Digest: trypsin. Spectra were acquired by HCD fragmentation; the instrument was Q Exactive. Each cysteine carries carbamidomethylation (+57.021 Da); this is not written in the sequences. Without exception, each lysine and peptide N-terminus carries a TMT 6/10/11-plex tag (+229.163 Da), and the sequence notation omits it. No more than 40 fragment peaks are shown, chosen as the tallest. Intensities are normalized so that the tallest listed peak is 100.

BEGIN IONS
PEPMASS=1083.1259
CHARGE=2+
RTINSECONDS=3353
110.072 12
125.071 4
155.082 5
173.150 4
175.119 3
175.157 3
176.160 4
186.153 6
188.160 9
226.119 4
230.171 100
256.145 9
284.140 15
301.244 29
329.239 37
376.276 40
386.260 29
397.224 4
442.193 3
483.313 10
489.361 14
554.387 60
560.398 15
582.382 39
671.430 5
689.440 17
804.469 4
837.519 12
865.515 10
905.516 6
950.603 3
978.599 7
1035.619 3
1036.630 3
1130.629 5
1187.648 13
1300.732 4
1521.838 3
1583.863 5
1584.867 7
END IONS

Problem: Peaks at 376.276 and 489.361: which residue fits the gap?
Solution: Taking the difference yields 113.085, in agreement with leucine or isoleucine (L/I), residue mass 113.084.

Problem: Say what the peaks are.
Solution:
- 376.276: y1 +K
- 489.361: y2 +I
- 560.398: y3 +A
- 689.440: y4 +E
- 804.469: y5 +D
- 905.516: y6 +T
- 1130.629: y8 +PQ
- 1187.648: y9 +G
- 1300.732: y10 +L
- 1583.863: y12 +PW
- 329.239: b1 +V
- 386.260: b2 +G
- 483.313: b3 +P
- 582.382: b4 +V
- 865.515: b6 +PW
- 978.599: b7 +L
- 1035.619: b8 +G
- 671.430: y4-H2O
- 301.244: a1
- 554.387: a4
- 837.519: a6
- 950.603: a7
- 155.082: GP internal
- 226.119: PQ internal
- 256.145: PW-CO internal
- 284.140: PW internal
- 397.224: PWL internal
- 442.193: PQTD internal
- 230.171: intact tag
- 1036.630: b8 isotope
- 1584.867: y12 isotope

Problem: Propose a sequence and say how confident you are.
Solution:
1. VGPVPWLGPQTDEAIK | 99%

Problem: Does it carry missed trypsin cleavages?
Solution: Missed cleavages: none.

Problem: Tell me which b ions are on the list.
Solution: b1, b2, b3, b4, b6, b7 and b8.

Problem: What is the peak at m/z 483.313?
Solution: The annotation at m/z 483.313 is b3, which stands for the first 3 residues (VGP), charge 1+.

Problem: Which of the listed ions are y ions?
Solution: y1, y2, y3, y4, y5, y6, y8, y9, y10 and y12.